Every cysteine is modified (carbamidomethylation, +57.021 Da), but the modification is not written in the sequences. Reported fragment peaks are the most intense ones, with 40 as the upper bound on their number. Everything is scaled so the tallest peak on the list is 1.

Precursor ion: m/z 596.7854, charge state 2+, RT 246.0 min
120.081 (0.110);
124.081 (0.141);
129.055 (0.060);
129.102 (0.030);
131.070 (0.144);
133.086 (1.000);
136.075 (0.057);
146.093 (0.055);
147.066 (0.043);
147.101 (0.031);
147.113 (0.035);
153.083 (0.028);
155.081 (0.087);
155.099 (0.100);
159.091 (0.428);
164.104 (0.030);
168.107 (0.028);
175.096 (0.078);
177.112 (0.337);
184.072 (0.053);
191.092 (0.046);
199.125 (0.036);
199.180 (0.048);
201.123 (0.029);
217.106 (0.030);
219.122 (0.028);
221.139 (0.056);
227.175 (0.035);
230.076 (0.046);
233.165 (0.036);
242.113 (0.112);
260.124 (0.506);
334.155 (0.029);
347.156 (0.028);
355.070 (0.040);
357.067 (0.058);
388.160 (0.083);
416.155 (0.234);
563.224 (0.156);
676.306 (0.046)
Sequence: (carb)-GEWFLLGSPGS
Probability: 90%
Intensity explained: 38%
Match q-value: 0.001
Protein's organism: Homo sapiens
Neutral mass: 1191.556 Da
Marked peaks:
120.081  imm F
159.091  imm W
230.076  b2
242.113  y3-H2O
260.124  y3
347.156  y4
388.160  a3
416.155  b3
563.224  b4
676.306  b5

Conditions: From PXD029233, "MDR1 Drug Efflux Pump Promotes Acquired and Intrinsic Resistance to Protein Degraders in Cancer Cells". Taxon: Homo sapiens. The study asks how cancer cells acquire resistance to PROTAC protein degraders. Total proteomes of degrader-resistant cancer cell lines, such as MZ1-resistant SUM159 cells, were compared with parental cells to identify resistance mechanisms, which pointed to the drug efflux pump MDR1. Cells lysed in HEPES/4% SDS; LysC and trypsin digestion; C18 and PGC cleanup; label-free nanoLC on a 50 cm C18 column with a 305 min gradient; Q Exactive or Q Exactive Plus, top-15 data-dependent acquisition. Conditions of this sample: strain: SUM159; material: cancer cells; resistance: MZ1-resistant; extract: total proteome. The sample was digested using trypsin. MS2 fragmentation method: HCD.